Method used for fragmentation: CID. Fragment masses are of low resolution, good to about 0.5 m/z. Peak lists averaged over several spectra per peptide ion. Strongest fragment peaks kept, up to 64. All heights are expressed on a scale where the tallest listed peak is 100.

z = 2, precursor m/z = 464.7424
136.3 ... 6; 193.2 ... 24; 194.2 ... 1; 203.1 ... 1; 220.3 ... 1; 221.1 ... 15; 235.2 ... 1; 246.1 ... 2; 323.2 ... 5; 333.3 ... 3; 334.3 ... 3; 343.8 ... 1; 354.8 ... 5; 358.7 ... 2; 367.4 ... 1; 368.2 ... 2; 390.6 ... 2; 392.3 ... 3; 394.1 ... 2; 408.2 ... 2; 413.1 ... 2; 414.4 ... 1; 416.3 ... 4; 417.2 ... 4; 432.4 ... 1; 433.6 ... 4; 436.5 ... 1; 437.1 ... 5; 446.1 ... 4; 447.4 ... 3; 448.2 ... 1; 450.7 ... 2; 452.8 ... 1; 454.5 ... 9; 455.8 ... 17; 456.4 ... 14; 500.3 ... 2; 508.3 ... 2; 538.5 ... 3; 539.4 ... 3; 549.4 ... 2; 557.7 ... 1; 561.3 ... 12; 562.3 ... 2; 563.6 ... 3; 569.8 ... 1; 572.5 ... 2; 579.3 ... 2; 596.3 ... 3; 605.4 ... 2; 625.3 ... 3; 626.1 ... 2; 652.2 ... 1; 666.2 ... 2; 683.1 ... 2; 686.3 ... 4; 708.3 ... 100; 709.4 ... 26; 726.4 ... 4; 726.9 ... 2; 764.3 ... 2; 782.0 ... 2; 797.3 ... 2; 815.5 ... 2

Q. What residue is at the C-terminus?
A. K, that is, lysine.

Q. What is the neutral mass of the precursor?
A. 927.470 Da, obtained as 2 × (m/z − 1.00728).

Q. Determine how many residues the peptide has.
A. Residues: 8.

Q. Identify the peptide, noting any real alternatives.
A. GYFDLSVK
Estimated confidence: 99%

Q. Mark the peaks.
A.
y(6)	708.3
y(6) 13C	709.4
a(2)	193.2
parent-H2O^2	455.8
b(2)	221.1
y(5)	561.3
y(6)^2	354.8
b(5)	596.3
y(3)	333.3
b(7)-H2O	764.3
y(5) 13C	562.3

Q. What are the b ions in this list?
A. b2 and b5.

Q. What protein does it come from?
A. High-affinity gluconate transporter (gntP, P0AC94), residues 412 to 419.

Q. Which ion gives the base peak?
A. The peak at m/z 708.3 belongs to y(6), i.e. the last 6 residues (FDLSVK), charge 1+.